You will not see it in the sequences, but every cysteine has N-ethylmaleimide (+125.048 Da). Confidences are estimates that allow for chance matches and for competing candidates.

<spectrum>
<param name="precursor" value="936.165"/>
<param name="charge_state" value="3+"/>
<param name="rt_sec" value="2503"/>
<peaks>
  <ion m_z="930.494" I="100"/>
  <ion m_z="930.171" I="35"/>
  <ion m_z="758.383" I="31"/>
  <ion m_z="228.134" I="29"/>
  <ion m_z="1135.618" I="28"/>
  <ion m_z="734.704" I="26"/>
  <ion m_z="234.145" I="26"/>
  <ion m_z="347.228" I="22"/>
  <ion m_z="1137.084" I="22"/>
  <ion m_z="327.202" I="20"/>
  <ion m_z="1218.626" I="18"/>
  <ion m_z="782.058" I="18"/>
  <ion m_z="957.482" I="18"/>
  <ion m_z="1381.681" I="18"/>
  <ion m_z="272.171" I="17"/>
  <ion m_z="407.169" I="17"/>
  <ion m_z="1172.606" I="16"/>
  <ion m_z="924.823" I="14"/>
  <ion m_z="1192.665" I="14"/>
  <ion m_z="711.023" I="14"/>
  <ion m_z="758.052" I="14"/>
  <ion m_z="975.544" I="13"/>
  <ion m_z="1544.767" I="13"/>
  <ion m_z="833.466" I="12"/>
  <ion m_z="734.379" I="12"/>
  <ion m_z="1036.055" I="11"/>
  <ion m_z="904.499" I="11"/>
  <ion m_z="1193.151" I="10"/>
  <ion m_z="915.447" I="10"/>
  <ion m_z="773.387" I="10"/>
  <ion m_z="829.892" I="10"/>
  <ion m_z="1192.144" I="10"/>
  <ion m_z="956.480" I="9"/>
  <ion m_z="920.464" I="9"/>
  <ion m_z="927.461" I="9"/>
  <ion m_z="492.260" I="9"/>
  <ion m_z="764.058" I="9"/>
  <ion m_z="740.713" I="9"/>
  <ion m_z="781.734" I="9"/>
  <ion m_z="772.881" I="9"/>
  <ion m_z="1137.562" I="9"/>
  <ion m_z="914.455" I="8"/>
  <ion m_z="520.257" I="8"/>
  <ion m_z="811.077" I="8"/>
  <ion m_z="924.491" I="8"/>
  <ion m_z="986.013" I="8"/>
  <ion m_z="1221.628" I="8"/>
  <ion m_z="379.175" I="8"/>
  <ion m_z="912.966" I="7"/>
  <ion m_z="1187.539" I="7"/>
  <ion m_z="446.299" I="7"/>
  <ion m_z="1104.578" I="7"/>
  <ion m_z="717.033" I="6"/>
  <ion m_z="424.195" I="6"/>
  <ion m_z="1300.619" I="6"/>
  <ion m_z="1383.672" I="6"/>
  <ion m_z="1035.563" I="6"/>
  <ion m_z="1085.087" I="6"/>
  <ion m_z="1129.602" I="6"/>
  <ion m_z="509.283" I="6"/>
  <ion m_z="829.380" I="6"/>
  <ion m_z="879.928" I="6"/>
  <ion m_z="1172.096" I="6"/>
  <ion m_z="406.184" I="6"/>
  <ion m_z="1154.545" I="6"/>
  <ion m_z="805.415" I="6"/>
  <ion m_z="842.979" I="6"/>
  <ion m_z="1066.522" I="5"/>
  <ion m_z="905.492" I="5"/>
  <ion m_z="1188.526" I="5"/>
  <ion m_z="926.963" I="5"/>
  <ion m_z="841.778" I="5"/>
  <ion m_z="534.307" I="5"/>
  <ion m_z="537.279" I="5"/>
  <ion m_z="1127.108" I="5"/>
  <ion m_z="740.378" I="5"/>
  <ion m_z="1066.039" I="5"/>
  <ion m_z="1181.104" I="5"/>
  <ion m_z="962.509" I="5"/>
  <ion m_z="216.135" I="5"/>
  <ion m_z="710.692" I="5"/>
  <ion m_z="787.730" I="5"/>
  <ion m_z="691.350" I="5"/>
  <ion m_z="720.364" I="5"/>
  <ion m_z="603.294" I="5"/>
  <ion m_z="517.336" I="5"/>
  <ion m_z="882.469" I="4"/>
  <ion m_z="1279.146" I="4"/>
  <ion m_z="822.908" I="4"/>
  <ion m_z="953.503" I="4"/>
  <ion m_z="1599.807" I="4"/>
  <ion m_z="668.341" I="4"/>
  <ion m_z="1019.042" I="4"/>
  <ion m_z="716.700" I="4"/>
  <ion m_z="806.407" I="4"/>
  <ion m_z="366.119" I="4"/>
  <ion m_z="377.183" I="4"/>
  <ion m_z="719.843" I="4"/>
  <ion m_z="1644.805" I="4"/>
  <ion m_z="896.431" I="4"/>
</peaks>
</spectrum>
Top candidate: QGTHITVVAHSRPVGHCLEAAAVLSK (90%)
PTMs: only the fixed ones
Monoisotopic mass: 2805.4708 Da
Intensity explained: 37%
Backbone bonds with an ion: 10 of 25
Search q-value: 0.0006
From protein: Pyruvate dehydrogenase E1 component subunit beta, mitochondrial (Pdhb, P49432)
Neutral mass: 2805.473 Da
Annotated peaks: prec-NH3+++ at 930.494, prec-H2O+++ at 930.171, y21++ at 1135.618, y2 at 234.145, y3 at 347.228, b21-NH3++ at 1137.084, b4-NH3 at 407.169, b22-NH3++ at 1172.606, y22++ at 1192.144, b5-NH3 at 520.257, y18++ at 986.013, b23-H2O++ at 1221.628, y4 at 446.299, b4 at 424.195, y19++ at 1035.563, y20++ at 1085.087, y10 at 1129.602, a5 at 509.283, b22-H2O++ at 1172.096, b4-H2O at 406.184, b5 at 537.279, y21-NH3++ at 1127.108, b19-NH3++ at 1066.039, b22++ at 1181.104, y2-H2O at 216.135, b7-NH3 at 720.364, y5 at 517.336

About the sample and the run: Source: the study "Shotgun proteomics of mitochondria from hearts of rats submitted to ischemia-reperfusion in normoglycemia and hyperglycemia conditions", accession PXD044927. The sample was obtained from Rattus norvegicus. Conditions of this sample: material: cardiac mitochondria; treatment: ex vivo ischemia-reperfusion; medium: hyperglycemic Krebs-Henseleit buffer. The digesting enzyme was trypsin. Instrument: Q Exactive HF.